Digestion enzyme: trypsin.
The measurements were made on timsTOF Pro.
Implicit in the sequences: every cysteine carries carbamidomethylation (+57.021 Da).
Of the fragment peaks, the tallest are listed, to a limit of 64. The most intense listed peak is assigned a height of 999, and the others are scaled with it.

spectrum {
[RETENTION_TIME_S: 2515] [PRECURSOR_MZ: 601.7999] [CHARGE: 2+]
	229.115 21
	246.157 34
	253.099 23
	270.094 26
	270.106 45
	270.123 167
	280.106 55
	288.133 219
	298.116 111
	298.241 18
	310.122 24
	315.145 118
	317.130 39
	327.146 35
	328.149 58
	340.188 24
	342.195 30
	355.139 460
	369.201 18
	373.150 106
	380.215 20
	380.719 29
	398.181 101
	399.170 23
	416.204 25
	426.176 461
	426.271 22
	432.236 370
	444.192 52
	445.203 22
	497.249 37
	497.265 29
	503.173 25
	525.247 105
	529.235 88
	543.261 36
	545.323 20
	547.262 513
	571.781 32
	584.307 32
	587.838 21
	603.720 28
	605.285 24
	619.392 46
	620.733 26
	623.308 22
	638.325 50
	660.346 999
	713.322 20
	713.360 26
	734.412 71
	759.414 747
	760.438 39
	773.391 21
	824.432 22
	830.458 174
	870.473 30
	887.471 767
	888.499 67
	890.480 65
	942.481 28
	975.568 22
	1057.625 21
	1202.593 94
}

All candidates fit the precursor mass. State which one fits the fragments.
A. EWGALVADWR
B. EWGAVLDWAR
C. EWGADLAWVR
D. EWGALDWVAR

The answer is B, EWGAVLDWAR. b and y ions matched: 7 for A, 11 for B, 6 for C and 7 for D.

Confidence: 0.99
Peak identities:
246.157 y2
288.133 a2
298.116 b2-H2O
315.145 int WGA
355.139 b3-H2O
373.150 b3
380.215 y6²⁺
426.176 b4-H2O
432.236 y3
444.192 b4
525.247 b5-H2O
543.261 b5
547.262 y4
638.325 b6-H2O
660.346 y5
759.414 y6
830.458 y7
887.471 y8
1202.593 p